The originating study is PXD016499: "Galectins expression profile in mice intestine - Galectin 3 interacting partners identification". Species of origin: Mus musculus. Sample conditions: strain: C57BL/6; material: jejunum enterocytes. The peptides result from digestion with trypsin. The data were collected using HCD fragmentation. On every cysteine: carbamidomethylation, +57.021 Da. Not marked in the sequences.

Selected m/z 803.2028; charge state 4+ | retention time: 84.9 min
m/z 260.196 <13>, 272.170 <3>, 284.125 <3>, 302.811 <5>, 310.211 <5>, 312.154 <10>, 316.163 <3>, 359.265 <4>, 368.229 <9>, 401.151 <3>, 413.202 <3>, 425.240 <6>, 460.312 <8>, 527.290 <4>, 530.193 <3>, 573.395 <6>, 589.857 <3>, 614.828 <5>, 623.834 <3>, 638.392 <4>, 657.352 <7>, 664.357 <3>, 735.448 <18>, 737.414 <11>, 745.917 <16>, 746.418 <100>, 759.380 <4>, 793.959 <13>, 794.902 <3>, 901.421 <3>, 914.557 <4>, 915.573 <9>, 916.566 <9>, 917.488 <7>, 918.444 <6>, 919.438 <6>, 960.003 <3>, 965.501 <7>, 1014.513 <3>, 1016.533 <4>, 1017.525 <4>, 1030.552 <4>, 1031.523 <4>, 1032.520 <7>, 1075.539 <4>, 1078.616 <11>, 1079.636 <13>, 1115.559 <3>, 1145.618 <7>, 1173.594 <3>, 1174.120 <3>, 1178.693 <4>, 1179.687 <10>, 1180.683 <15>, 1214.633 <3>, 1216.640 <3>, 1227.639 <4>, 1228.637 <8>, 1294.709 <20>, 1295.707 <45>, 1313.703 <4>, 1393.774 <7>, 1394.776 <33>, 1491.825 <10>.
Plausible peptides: no confident match
Neutral mass: 3208.782 Da